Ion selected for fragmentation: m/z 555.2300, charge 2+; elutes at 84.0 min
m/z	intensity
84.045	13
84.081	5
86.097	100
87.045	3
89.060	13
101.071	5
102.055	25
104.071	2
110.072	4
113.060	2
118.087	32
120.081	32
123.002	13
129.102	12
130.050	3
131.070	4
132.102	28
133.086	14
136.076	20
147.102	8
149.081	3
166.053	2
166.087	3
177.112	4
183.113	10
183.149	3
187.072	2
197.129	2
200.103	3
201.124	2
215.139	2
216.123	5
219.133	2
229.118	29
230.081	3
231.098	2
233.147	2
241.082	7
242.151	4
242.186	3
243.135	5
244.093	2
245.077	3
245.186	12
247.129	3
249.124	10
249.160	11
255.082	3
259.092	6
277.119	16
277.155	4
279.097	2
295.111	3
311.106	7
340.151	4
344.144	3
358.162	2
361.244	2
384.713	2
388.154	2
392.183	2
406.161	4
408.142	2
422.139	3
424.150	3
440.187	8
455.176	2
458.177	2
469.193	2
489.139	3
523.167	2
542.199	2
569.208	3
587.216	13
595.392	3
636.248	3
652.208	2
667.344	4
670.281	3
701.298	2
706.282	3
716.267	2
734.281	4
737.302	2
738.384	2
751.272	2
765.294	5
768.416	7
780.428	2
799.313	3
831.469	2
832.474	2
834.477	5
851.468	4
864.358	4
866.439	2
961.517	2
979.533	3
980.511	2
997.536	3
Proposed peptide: FEYM[+15.9949]FEEV
Confidence: 0.99
Other possibilities: none
PTMs: oxidation on M4; Precursor mass error: +2.8 ppm; Bonds covered: 6 of 7; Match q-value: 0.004; Protein match: Eukaryotic translation initiation factor 3 subunit H (EIF3H, O15372)
Ions assigned: 118.087 y1, 247.129 y2, 670.281 y5, 277.119 b2, 440.187 b3, 587.216 b4, 734.281 b5, 229.118 y2-H2O, 358.162 y3-H2O, 569.208 b4-H2O, 716.267 b5-H2O, 249.124 a2, 388.154 int. FEE-H2O, 406.161 int. FEE, 458.177 int. YM[+15.9949]F, 84.045 Imm-E-H2O, 102.055 Imm-E, 120.081 Imm-F, 136.076 Imm-Y

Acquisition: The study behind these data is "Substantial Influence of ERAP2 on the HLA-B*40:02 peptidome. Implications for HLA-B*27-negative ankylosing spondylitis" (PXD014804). Sample source (organism): Homo sapiens. Experimental condition: strain: HMy2.C1R transfected with HLA-B*40:02; material: B lymphoblastoid cells; extract: HLA class I-bound peptides (W6/32 immunoaffinity, acid elution). Which protease was used? None; the peptides were measured undigested. Spectra from Q Exactive, fragmentation method HCD.